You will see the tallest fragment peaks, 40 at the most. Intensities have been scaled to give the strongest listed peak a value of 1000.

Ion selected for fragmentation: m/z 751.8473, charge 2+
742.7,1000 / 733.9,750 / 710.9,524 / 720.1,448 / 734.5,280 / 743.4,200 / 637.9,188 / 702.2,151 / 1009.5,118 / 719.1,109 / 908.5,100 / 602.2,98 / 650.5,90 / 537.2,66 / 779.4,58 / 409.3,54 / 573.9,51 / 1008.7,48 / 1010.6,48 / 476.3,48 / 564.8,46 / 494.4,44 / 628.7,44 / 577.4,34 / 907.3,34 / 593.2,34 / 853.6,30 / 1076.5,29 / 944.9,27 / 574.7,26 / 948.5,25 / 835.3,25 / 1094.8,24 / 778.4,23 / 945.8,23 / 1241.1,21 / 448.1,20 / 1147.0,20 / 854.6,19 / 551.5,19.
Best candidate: EVAGHTEQ(deam)LQM(ox)SR
ID confidence: confident
Modified residues: deamidation on Q8 and oxidation on M11
Mass error: -2.0 ppm
Intensity explained: 42%
Bonds covered: 9 of 12
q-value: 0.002
From protein: Keratin, type I cytoskeletal 19 (KRT19, P08727)
Location: 281-293
Species: Homo sapiens
Order not fixed by the main ion series: E1-V2, M11-R13
Annotated peaks:
m/z 409.3: y3
m/z 476.3: b5-H2O
m/z 494.4: b5
m/z 537.2: y4
m/z 564.8: y9-H2O²⁺
m/z 573.9: y9²⁺
m/z 577.4: b6-H2O
m/z 602.2: y10²⁺
m/z 637.9: y11²⁺
m/z 650.5: y5
m/z 742.7: p-H2O²⁺
m/z 779.4: y6
m/z 853.6: b8
m/z 854.6: b8 13C
m/z 908.5: y7
m/z 948.5: b9-H2O
m/z 1009.5: y8
m/z 1010.6: y8 13C

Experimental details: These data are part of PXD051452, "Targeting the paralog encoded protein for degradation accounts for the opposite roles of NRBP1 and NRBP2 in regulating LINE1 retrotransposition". Sample origin: Homo sapiens. Sample conditions: strain: MCF-7; material: cells; extract: immunoprecipitate, in-gel trypsin digest. The peptides result from digestion with trypsin. Fragments were measured at unit resolution, so match them within 0.5 m/z.